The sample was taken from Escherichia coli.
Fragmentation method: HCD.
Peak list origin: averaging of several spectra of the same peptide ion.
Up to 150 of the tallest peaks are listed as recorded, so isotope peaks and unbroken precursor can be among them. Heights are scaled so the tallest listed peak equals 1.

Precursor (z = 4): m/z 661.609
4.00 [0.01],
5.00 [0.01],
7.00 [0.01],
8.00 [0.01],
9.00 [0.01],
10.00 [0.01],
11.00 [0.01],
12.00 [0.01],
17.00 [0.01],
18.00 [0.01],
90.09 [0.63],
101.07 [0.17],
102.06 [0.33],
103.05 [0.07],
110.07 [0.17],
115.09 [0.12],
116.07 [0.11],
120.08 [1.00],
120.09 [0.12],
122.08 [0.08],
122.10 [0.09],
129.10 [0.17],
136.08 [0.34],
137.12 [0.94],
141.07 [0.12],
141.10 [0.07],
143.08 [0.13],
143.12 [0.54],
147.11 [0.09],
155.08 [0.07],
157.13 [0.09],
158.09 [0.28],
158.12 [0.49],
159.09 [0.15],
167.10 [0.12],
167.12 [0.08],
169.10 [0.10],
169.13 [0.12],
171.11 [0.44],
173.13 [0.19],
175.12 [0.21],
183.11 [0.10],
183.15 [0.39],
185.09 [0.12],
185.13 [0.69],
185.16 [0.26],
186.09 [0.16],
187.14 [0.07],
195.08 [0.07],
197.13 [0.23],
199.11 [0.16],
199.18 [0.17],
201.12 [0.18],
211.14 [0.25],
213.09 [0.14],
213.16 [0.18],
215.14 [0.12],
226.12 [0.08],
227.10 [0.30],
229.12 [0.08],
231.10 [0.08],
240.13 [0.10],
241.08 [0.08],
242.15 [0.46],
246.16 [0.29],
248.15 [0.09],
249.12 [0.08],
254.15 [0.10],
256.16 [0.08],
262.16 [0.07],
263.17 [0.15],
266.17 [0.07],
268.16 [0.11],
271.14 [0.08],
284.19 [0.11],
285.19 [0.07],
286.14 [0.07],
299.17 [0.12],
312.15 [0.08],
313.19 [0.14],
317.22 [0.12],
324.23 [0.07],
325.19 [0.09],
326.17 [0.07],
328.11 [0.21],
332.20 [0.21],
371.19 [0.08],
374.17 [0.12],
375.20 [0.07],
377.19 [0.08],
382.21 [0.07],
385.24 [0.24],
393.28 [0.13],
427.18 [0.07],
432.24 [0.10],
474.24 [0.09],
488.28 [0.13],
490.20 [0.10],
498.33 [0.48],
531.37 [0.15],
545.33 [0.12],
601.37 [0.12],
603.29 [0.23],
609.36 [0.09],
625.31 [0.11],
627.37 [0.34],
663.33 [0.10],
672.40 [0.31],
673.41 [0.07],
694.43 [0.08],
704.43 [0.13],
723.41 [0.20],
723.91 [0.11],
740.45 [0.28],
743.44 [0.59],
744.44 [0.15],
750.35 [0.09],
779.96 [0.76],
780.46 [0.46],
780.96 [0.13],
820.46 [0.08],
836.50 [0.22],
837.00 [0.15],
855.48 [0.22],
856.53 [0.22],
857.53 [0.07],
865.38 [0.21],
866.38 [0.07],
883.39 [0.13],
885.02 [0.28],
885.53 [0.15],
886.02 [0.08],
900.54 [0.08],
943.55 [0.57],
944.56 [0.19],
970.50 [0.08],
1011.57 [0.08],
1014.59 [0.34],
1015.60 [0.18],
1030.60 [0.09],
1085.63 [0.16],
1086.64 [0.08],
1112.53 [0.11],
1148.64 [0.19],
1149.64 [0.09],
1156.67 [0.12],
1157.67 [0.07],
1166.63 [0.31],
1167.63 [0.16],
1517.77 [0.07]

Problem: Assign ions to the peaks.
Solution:
a1	102.06
immonium F	120.08
y1-H2O	167.12
b3-H2O++	185.09
y1	185.13
a2	231.10
b2-H2O	241.08
y2	284.19
int PVD	312.15
int PIL	324.23
int DPI	326.17
int PEF	374.17
y3	385.24
int LLR[Label:13C(6)15N(4)]	393.28
int PVDD	427.18
y4	498.33
y5-H2O	609.36
y5	627.37
y12++	723.41
y12++ 13C	723.91
y6	740.45
y13++	779.96
y13++ 13C	780.46
y13++ 13C2	780.96
y14++	836.50
y14++ 13C	837.00
y7	855.48
y15++	885.02
y15++ 13C	885.53
y15++ 13C2	886.02
y8	970.50
y10	1166.63
y10 13C	1167.63

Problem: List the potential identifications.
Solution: EEKPEFDPILLR[Label:13C(6)15N(4)]PVDDLELTVR[Label:13C(6)15N(4)] (confidence 99%)

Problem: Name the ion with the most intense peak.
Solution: The ion immonium F accounts for m/z 120.08: the immonium ion of phenylalanine.